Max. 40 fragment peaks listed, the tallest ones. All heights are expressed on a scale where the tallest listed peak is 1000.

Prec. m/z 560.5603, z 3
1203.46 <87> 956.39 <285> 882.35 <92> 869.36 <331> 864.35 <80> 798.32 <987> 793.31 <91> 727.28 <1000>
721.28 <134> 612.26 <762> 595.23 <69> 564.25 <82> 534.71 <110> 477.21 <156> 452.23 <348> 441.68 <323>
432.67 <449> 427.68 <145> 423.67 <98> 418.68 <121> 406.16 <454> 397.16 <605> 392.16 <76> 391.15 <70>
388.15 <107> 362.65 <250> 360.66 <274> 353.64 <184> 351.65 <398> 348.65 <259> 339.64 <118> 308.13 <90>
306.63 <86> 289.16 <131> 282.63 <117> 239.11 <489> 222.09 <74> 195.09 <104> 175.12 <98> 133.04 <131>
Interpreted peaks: 133.04 C(cam) immonium | 175.12 y1 | 239.11 b2 | 282.63 b5^2 | 289.16 y2 | 306.63 y4^2 | 353.64 b6-18^2 | 362.65 b6^2 | 391.15 y6-17^2 | 397.16 b7-18^2 | 406.16 b7^2 | 432.67 b8-18^2 | 441.68 b8^2 | 452.23 y3 | 534.71 b10^2 | 564.25 b5 | 595.23 y4-17 | 612.26 y4 | 721.28 y12^2 | 727.28 y5 | 793.31 b7-18 | 798.32 y6 | 864.35 b8-18 | 869.36 y7 | 882.35 b8 | 956.39 y8 | 1203.46 y10
Peptide candidates:
#1 THTHSC[Carbamidomethyl]SAADC[Carbamidomethyl]YNR (0.99)
Monoisotopic mass: 1678.6576 Da
Error: +0.9 ppm
Bonds covered: 11 of 13
Measured neutral mass: 1678.659 Da

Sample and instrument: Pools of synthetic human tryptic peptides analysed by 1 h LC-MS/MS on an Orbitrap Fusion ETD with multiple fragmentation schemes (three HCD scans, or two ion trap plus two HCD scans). Fragmentation technique: HCD. No biological sample was used; the peptides were synthesised.